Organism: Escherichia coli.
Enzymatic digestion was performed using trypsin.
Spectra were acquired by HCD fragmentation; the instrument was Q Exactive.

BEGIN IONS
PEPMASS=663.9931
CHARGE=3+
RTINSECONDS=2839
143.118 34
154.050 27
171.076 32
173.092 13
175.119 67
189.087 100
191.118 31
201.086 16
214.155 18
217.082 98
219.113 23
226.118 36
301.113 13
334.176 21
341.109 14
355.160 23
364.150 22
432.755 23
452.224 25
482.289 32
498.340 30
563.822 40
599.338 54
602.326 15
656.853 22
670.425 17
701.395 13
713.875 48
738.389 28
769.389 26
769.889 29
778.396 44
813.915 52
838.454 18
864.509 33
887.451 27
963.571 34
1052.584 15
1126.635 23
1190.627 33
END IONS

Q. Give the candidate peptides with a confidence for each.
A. SEFAENDAYVH[Carbamidomethyl]ATPLIR
Certainty: fairly confident, 90%
Alternatives: nothing close

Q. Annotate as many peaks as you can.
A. 173.092 = int(AT) | 175.119 = y(1)+ | 189.087 = a(2)+ | 191.118 = int(FA-CO) | 201.086 = int(AE) | 217.082 = b(2)+ | 219.113 = int(FA) | 301.113 = int(NDA) | 334.176 = int(AYV) | 364.150 = b(3)+ | 432.755 = y(7)++ | 482.289 = y(8)++ | 498.340 = y(4)+ | 563.822 = y(9)++ | 599.338 = y(10)++ | 656.853 = y(11)++ | 670.425 = y(6)+ | 713.875 = y(12)++ | 769.389 = y(13)-H2O++ | 769.889 = y(13)-NH3++ | 778.396 = y(13)++ | 813.915 = y(14)++ | 864.509 = y(7)+ | 887.451 = y(15)++ | 963.571 = y(8)+ | 1126.635 = y(9)+

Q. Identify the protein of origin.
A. Dihydrolipoyllysine-residue acetyltransferase component of pyruvate dehydrogenase complex (aceF, P06959), residues 318 to 334.

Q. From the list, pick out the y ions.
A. y1, y4, y6, y7, y8, y9, y10, y11, y12, y13, y14 and y15.

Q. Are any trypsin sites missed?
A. Count: 0.